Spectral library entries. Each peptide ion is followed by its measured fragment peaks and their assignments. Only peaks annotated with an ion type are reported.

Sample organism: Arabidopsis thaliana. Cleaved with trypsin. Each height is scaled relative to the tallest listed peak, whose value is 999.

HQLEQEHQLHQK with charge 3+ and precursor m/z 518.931
147.113	253	y1
249.099	499	b2-NH3
257.161	385	y2-H2O
258.144	749	y2-NH3
266.124	999	b2
275.171	287	y2
361.198	294	b3-H2O
379.208	280	b3
412.231	254	y3
451.713	116	b7++
508.252	351	b4
515.740	569	b8++
636.333	158	y10-H2O++
645.330	385	y10++
653.369	313	y5
700.354	494	y11-H2O++
765.351	660	b6
790.431	310	y6
902.413	301	b7
1030.484	134	b8
1143.549	116	b9
Assignment confidence: 0.99

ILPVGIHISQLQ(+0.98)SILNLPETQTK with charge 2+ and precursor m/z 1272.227
197.128	48	int(PV)
227.175	50	b2
248.160	54	y2
254.147	78	int(PVG)
367.233	73	int(LPVG)
456.205	58	int(PETQ)
477.263	155	y4
480.315	91	b5
504.290	86	int(PVGIH)
593.399	72	b6
617.376	134	int(PVGIHI)
685.346	69	y6-H2O
703.358	999	y6
730.458	245	b7
816.438	189	y7
843.544	277	b8
976.032	172	y17++
1043.573	242	y9
1058.632	98	b10
1061.072	79	y19++
1150.623	99	y21-NH3++
1159.136	964	y21++
1171.710	109	b11
1243.684	141	y11
1263.209	301	prec-H2O++
1300.760	109	b12
1372.736	109	y12
1387.795	124	b13
1500.873	161	b14
1700.897	445	y15
1728.002	228	b16
1813.986	206	y16
1841.084	563	b17
Assignment confidence: 0.99